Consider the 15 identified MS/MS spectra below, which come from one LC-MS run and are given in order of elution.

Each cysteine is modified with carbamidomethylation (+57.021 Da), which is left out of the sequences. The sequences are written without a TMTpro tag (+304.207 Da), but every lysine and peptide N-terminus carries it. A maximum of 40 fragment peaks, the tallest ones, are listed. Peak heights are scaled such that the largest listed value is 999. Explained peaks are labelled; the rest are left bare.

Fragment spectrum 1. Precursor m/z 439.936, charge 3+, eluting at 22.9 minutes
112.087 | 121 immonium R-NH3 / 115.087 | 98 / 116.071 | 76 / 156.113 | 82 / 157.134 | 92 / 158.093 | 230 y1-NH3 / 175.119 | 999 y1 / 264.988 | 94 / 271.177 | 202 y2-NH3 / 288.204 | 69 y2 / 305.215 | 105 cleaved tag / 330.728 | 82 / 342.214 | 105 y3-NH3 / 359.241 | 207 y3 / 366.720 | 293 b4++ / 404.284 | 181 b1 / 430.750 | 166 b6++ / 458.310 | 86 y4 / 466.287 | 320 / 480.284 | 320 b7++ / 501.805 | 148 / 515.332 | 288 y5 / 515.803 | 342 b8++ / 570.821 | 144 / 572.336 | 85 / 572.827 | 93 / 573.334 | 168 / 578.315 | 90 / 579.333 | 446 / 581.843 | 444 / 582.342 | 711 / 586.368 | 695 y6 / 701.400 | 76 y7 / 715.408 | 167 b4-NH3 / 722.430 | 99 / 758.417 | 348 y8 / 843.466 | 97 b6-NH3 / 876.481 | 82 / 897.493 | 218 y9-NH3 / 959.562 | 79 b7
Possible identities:
1) VRGDAGVALR, probability 0.99
Monoisotopic mass: 1316.7849 Da
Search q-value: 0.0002
Stretches of unproven order: none

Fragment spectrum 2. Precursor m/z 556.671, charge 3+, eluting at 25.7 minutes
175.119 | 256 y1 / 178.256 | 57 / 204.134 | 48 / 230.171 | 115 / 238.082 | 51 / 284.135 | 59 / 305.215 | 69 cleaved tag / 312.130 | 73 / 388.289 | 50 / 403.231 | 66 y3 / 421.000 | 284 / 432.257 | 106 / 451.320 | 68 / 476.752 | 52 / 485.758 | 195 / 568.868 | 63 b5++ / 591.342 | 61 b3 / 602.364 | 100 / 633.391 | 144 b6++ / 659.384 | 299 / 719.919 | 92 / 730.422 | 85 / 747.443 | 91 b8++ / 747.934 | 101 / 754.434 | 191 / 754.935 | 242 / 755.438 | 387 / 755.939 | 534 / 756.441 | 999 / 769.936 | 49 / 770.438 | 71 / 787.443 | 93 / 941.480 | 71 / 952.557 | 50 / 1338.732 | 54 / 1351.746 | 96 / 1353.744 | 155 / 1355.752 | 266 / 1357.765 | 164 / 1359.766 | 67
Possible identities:
1) TGQIKEVER, probability 0.90
Monoisotopic mass: 1666.9863 Da
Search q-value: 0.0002
Stretches of unproven order: T1-Q3, I4-K5, V7-E8

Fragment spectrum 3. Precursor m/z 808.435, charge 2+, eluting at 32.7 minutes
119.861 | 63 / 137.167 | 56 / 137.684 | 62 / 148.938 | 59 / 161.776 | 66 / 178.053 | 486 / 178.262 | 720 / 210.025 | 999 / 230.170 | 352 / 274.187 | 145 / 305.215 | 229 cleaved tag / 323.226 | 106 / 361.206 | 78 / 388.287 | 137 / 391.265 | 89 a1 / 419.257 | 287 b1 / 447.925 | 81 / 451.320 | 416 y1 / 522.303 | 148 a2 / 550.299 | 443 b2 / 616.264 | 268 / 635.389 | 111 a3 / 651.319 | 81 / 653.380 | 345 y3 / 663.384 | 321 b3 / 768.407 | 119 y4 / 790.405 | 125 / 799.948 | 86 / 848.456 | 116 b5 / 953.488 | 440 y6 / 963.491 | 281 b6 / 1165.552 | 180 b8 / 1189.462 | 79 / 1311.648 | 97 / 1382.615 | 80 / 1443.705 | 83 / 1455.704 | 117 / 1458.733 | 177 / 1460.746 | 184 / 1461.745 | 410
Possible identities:
1) NMIGQDSDK, probability 0.99
Monoisotopic mass: 1614.8533 Da
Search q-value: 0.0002
Stretches of unproven order: G4-Q5, S7-D8

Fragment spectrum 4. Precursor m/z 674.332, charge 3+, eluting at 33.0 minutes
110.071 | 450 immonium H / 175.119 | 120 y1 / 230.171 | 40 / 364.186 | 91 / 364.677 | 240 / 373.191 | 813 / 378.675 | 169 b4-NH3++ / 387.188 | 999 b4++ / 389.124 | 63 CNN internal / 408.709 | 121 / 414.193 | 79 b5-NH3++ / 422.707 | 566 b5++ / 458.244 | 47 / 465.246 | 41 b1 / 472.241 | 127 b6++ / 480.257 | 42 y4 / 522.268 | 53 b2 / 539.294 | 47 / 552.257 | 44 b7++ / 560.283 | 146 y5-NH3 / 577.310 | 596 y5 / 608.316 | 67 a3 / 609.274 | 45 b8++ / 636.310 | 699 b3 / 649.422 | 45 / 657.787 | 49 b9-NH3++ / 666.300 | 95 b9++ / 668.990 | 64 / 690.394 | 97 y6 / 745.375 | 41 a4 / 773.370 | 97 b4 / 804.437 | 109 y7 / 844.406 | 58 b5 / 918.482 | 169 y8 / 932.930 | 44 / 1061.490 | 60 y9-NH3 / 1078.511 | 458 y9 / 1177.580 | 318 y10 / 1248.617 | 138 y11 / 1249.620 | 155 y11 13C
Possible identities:
1) CGNHAVCNNLPGTFR, probability 0.99
Monoisotopic mass: 2019.9692 Da
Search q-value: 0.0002
Stretches of unproven order: G12-F14

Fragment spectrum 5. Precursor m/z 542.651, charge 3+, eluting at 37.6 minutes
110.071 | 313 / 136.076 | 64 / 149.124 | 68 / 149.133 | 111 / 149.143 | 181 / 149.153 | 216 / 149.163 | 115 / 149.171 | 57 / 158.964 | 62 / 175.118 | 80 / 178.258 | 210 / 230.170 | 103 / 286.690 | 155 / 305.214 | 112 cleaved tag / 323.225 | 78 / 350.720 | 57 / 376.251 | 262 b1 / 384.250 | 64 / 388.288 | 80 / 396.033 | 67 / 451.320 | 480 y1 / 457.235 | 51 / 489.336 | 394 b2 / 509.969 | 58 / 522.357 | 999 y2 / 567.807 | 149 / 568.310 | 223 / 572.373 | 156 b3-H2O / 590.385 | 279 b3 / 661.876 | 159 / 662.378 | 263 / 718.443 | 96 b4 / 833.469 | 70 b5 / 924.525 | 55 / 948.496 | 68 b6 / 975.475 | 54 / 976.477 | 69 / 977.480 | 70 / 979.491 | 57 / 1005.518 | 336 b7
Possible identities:
1) ALTQDDGVAK, probability 0.99
Monoisotopic mass: 1624.9281 Da
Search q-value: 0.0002
Stretches of unproven order: none

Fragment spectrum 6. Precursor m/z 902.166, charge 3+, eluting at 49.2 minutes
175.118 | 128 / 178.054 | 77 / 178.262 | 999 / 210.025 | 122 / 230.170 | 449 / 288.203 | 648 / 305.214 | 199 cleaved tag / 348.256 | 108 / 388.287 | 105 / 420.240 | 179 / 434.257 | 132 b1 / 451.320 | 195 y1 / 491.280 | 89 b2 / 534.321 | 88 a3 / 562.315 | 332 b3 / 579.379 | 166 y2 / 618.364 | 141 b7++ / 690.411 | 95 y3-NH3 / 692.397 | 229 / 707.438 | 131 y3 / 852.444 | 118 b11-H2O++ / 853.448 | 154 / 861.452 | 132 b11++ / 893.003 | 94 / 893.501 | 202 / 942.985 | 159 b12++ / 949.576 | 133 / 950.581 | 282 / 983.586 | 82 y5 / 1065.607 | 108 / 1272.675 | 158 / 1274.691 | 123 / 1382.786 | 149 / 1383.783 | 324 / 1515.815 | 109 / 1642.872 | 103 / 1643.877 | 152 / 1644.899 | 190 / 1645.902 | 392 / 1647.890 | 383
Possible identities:
1) EGAPGKSPEEMYIQQK, probability 0.99
Monoisotopic mass: 2703.4723 Da
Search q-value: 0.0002
Stretches of unproven order: P4-S7, P8-M11

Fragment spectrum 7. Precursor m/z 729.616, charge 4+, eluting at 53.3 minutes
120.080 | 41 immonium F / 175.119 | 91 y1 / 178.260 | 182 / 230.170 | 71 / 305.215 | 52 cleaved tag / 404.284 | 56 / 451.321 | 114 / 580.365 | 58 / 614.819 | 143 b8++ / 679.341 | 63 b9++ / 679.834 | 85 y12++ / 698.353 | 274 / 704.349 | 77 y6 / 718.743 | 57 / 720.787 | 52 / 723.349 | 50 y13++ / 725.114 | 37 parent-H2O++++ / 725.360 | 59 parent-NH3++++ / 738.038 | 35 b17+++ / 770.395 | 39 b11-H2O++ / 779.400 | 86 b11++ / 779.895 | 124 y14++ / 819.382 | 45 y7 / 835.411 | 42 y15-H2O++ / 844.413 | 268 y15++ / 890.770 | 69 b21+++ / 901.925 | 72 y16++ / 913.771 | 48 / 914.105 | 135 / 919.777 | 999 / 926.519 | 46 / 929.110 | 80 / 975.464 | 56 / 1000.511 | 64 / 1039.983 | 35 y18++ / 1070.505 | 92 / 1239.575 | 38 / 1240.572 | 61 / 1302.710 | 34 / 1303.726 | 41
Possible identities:
1) AFTGREFDELSPSAQRDACLNAR, probability 0.99
Monoisotopic mass: 2914.4316 Da
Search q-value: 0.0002
Stretches of unproven order: A1-R5, E6-F7, P12-R16, A18-N21

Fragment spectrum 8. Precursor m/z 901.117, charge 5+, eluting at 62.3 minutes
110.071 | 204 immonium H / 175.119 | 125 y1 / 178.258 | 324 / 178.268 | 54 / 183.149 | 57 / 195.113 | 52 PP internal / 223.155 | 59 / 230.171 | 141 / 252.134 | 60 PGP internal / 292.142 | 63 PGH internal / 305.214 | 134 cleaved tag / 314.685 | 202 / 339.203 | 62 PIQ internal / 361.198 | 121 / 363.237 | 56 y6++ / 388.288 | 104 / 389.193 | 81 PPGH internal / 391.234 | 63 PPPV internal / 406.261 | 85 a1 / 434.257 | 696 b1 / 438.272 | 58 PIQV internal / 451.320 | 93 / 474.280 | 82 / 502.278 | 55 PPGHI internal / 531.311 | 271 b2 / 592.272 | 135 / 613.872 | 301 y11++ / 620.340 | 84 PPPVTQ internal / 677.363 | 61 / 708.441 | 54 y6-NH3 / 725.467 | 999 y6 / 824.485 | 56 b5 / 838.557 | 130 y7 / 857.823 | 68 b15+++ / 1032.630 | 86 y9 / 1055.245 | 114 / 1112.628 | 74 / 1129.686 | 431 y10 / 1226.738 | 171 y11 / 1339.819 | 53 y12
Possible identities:
1) EPPPVTQPENKPESKPGPAGPDLPPGHIPIQVIR, probability 0.90
Monoisotopic mass: 4500.5315 Da
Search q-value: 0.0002
Stretches of unproven order: P3-V5, T6-K15, P16-D22, G26-H27, P29-I33

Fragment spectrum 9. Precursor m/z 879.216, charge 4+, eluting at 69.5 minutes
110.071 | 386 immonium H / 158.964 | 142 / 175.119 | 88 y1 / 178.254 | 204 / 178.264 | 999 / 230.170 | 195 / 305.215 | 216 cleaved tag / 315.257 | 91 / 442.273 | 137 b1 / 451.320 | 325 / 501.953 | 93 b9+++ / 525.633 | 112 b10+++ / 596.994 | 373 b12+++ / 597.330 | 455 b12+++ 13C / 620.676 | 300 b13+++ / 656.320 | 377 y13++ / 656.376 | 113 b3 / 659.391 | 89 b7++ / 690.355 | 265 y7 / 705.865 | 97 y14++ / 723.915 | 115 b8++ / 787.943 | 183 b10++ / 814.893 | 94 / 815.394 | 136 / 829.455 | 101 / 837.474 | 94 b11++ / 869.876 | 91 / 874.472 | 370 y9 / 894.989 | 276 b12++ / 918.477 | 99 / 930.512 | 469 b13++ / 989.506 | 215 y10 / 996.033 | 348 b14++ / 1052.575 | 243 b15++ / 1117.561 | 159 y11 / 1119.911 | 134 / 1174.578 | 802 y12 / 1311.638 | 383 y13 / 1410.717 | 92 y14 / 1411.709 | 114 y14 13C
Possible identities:
1) HVDKGTAEGAVDAMLVHGQDAITVSNGGR, probability 0.99
Monoisotopic mass: 3512.8291 Da
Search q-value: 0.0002
Stretches of unproven order: V2-D3, K4-A7, A21-I22, T23-G28

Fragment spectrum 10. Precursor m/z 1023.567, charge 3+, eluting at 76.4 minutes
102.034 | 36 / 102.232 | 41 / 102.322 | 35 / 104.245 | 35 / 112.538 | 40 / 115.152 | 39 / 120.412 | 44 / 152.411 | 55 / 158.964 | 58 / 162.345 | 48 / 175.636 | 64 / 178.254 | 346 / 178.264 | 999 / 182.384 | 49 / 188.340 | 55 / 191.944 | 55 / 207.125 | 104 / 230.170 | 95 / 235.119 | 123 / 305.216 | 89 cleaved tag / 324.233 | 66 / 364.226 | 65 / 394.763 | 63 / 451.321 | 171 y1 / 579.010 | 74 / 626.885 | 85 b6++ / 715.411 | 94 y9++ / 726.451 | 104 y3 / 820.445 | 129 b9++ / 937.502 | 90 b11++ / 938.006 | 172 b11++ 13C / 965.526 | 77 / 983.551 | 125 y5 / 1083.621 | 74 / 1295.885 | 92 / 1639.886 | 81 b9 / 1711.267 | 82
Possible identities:
1) AMKELAEEEPHLVEQFQK, probability 0.90
Monoisotopic mass: 3067.6834 Da
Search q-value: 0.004
Stretches of unproven order: A1-A6, P10-H11, L12-V13, E14-Q15, F16-Q17

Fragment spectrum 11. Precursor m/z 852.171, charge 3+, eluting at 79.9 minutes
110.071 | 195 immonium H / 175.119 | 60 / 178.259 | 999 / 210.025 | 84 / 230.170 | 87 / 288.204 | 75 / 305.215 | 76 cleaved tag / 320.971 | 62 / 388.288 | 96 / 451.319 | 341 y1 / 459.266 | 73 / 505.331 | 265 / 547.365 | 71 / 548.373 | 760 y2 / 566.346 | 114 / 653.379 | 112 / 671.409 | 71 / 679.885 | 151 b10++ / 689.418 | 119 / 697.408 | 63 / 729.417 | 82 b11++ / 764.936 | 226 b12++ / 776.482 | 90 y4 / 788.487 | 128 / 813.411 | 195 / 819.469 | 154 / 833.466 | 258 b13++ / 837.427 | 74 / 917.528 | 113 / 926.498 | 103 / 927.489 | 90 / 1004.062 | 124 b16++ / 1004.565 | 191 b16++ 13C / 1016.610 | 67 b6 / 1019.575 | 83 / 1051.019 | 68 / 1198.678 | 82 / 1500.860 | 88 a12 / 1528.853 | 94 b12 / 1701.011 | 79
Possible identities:
1) ALERLEGVEGVAHIIDPK, probability 0.90
Monoisotopic mass: 2553.4776 Da
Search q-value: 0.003
Stretches of unproven order: A1-E6, G7-G10, I15-D16

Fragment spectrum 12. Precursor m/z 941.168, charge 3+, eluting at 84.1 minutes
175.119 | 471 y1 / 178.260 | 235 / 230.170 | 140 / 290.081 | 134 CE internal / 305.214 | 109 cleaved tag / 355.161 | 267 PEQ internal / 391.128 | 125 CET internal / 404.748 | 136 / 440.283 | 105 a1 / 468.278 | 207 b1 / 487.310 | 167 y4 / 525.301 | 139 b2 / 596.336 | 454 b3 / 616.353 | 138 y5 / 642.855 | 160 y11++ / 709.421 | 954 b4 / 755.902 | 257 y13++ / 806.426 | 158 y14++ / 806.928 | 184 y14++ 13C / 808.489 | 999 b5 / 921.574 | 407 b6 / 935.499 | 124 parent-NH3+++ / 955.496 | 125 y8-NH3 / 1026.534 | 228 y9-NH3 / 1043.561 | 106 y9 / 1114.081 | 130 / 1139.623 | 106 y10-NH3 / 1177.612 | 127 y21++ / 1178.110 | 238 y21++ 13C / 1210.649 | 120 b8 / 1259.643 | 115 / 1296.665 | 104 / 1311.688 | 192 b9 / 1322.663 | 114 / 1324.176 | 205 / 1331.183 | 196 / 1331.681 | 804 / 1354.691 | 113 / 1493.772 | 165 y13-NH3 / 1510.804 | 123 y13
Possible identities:
1) YGALVICETPEQIANLEEVGRR, probability 0.99
Monoisotopic mass: 2820.4765 Da
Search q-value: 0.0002
Stretches of unproven order: C7-E8, P10-E11, Q12-I13, A14-E17, V19-R21

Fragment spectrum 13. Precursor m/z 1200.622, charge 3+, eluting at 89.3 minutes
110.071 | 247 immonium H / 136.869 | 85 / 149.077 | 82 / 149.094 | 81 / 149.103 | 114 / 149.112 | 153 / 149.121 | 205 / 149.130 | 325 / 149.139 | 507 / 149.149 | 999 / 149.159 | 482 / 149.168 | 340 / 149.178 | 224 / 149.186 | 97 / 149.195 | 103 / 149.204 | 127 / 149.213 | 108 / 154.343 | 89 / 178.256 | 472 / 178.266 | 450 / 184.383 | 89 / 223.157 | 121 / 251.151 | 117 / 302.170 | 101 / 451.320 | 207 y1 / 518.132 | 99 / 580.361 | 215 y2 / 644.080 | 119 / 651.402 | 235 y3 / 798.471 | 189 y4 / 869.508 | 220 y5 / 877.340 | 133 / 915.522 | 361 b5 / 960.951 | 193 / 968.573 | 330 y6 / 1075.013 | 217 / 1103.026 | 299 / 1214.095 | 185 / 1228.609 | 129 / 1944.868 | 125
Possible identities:
1) LRPEDM[+15.9949]FETWEDDLNGIHIVAFAEK, probability 0.90
Monoisotopic mass: 3598.8263 Da
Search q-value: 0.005
Stretches of unproven order: L1-D5, M6-I19

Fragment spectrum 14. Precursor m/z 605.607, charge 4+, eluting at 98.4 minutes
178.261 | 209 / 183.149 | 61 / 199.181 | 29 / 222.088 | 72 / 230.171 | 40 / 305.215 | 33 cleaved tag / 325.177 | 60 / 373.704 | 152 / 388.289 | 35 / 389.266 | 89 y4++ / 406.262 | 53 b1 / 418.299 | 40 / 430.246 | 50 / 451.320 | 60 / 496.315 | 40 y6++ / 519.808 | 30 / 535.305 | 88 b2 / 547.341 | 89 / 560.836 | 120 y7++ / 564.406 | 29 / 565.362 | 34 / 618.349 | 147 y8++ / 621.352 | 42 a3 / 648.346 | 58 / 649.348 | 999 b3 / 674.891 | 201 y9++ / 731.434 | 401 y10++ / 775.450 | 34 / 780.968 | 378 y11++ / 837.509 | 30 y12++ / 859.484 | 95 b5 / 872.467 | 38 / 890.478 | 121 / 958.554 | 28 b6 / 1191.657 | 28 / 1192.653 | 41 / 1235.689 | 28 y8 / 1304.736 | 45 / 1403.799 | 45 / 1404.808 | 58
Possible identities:
1) TENPLVLIDEVDKIGR, probability 0.99
Monoisotopic mass: 2418.3979 Da
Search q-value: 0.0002
Stretches of unproven order: V11-D12, K13-R16

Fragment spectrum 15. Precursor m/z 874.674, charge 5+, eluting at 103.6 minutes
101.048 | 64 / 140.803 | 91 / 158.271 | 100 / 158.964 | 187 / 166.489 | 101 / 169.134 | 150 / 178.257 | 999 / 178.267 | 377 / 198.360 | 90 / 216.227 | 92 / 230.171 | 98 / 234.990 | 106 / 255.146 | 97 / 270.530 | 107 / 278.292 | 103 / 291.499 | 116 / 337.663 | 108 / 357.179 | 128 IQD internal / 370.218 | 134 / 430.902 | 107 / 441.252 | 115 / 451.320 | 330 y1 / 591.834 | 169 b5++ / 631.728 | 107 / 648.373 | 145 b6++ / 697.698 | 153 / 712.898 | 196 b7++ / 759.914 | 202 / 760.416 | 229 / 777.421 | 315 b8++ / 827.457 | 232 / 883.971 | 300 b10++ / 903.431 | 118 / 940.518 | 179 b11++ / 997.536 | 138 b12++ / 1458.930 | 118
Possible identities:
1) SNDKELEEVNLNNIQDIPIPVLSDLCEAM[+15.9949]K, probability 0.90
Monoisotopic mass: 4368.3014 Da
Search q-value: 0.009
Stretches of unproven order: S1-E5, V9-N10, N13-M29

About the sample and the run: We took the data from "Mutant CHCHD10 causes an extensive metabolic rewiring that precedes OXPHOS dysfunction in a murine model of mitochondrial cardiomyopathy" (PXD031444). organism=Mus musculus. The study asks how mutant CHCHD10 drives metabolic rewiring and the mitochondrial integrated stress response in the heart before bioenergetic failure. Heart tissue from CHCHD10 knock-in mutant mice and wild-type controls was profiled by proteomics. The proteins underwent trypsin digestion. Instrument and fragmentation method: Orbitrap Fusion Lumos, HCD.